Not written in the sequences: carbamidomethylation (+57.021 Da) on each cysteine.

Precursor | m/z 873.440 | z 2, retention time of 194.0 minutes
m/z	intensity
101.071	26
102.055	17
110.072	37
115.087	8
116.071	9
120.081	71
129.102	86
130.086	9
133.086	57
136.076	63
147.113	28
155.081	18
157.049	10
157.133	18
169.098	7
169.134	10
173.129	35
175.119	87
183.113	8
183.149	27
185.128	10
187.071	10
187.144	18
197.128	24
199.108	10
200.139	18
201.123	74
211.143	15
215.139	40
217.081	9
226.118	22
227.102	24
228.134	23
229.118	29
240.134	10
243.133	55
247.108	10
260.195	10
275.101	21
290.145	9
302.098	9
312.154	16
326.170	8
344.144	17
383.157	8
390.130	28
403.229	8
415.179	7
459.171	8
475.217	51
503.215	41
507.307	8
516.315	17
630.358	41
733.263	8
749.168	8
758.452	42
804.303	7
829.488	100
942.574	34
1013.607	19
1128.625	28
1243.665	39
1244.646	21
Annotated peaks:
ion	m/z
y1	175.119
y2	290.145
y3	403.229
y4	516.315
y5	630.358
y6	758.452
y7	829.488
y8	942.574
y9	1013.607
y9^2	507.307
y10	1128.625
y11	1243.665
b2	275.101
b3	390.130
b4	503.215
b6	733.263
b7	804.303
a2	247.108
a4	475.217
int(DDA)	302.098
int(DID)	344.144
int(IDDA)	415.179
int(DIDD)	459.171
immonium Q	101.071
immonium Y	136.076
Best candidate: (pyro)-QYDIDDAIAKNLIDR (very strong, 99%)
Modifications: cyclisation to pyroglutamate on the N-terminus
Explained intensity: 44%
Backbone bonds with an ion: 13 of 14
Observed mass: 1744.865 Da
Residues whose order the peaks leave open: Q1-Y2

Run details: Derived from Homo sapiens. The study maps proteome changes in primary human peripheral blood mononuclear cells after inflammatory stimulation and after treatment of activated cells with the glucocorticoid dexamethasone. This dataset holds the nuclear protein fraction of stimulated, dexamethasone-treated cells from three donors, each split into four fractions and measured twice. Conditions of this sample: material: peripheral blood mononuclear cells; treatment: inflammatory stimulation plus dexamethasone; extract: nuclear proteins; method: Q Exactive LC-MS/MS. The enzyme used for digestion was trypsin. Fragmentation used: HCD.